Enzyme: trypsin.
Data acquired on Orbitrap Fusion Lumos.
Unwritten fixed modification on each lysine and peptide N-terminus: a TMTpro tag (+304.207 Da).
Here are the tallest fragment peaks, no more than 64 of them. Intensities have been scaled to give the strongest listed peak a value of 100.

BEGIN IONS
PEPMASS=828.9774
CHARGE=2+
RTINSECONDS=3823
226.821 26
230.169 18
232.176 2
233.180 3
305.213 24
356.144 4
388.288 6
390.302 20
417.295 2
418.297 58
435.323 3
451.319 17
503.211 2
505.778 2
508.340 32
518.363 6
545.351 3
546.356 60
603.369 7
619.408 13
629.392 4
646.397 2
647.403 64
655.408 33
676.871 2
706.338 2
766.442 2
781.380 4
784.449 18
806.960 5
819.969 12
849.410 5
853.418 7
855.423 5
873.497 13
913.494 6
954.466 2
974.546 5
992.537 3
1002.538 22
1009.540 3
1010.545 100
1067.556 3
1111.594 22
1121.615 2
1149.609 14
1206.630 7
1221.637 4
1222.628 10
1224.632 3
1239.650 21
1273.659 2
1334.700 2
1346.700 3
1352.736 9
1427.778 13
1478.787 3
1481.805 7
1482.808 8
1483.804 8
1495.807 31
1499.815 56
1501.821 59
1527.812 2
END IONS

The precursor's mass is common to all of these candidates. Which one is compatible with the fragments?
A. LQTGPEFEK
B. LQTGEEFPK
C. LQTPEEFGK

C, LQTPEEFGK.

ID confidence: very strong, 99%
Labelled peaks: 305.213: tag ion, 356.144: PEE internal, 390.302: a1, 418.297: b1, 451.319: y1, 503.211: PEEF internal, 505.778: y6++, 508.340: y2, 518.363: a2, 546.356: b2, 619.408: a3, 629.392: b3-H2O, 647.403: b3, 655.408: y3, 766.442: y4-H2O, 784.449: y4, 819.969: precursor-H2O++, 873.497: b5, 913.494: y5, 974.546: a6, 992.537: y6-H2O, 1002.538: b6, 1010.545: y6, 1111.594: y7, 1121.615: a7, 1149.609: b7, 1206.630: b8, 1221.637: y8-H2O, 1222.628: y8-NH3, 1239.650: y8